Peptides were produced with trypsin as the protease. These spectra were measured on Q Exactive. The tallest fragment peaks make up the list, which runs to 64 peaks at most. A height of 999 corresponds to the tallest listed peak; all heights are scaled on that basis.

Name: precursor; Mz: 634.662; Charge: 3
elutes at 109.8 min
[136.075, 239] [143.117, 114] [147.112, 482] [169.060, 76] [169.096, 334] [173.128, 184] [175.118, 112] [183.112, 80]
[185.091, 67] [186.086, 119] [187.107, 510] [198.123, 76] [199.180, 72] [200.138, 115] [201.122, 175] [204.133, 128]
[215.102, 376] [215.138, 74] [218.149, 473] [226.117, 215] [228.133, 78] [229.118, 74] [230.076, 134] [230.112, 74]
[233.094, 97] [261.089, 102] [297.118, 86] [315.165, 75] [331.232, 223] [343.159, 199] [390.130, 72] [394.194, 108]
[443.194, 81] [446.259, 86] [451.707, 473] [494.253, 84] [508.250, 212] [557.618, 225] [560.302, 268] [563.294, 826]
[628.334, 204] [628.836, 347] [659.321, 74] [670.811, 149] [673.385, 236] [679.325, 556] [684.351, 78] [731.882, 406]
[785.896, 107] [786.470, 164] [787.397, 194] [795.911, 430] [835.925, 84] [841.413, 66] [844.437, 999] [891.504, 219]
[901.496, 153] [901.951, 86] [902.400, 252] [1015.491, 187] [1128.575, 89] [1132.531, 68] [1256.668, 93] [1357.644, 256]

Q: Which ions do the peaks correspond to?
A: 147.112 [y1 +K], 218.149 [y2 +A], 331.232 [y3 +I], 446.259 [y4 +D], 560.302 [y5 +N], 673.385 [y6 +I], 786.470 [y7 +L], 901.496 [y8 +D], 731.882 [y12²⁺], 795.911 [y13²⁺ +Q], 844.437 [y14²⁺ +P], 563.294 [y14³⁺], 901.951 [y15²⁺ +D], 215.102 [b2 +VD], 200.138 [y2-H2O], 201.122 [y2-NH3], 787.397 [y13-NH3²⁺], 835.925 [y14-NH3²⁺], 187.107 [a2], 198.123 [PQ-CO internal], 226.117 [PQ internal], 228.133 [IN internal], 229.118 [DL internal], 230.076 [ND internal], 343.159 [IND internal], 659.321 [PQNRY internal], 136.075 [immonium Y]

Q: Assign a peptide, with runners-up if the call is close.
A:
#1 VDPQNRYQDLINDIAK | near certain, 99%